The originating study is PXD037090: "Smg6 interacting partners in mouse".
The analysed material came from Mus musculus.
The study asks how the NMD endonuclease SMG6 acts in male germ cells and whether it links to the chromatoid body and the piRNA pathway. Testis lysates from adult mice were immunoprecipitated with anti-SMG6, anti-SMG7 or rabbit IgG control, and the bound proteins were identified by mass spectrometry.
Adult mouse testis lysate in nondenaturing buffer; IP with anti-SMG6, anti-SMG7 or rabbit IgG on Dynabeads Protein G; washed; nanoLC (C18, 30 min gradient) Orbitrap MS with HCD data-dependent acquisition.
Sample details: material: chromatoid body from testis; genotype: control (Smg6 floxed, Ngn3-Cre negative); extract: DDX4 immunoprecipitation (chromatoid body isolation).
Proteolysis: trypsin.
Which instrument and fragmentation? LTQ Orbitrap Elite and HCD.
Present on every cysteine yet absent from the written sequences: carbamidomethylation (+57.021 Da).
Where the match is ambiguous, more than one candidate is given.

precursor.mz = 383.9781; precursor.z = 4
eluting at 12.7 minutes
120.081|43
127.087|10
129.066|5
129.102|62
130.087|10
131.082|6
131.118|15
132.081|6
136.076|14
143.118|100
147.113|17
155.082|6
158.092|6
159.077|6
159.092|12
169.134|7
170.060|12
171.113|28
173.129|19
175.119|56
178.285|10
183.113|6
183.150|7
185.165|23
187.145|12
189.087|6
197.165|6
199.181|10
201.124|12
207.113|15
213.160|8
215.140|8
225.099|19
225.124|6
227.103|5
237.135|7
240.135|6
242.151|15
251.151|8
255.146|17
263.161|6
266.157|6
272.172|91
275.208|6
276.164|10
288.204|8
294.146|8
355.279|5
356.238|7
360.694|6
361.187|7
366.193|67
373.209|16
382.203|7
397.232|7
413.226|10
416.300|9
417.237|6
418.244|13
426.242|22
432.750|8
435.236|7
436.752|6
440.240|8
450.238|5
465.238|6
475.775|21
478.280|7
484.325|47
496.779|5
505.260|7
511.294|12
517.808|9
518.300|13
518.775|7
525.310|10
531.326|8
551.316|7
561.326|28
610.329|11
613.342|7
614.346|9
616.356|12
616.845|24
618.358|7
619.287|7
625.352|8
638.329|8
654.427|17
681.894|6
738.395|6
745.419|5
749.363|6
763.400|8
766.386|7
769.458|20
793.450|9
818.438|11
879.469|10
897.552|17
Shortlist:
#1 AVLQSHKN[Deamidated]GIVLPR, probability 0.99
PTMs: deamidation on N8
Error: -0.1 ppm
Explained intensity: 37%
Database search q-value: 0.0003
Protein match: Tudor domain-containing protein 7 (Tdrd7, Q8K1H1)
Position in protein: 13-26
Protein's organism: Mus musculus
Order not shown by the fragments: A1-V2, G9-I10, V11-L12
Peaks accounted for:
a2 143.12
y2 272.17
y1 175.12
y4 484.33
b2 171.11
y10 2+ 561.33
y11-NH3 2+ 616.85
y7 769.46
y2-NH3 255.15
y8 897.55
y6 654.43
y11-H2O 2+ 616.36
b8 879.47
y9 2+ 517.81
b8 2+ 440.24
y11 2+ 625.35
y11 3+ 417.24
y12 2+ 681.89
y1-NH3 158.09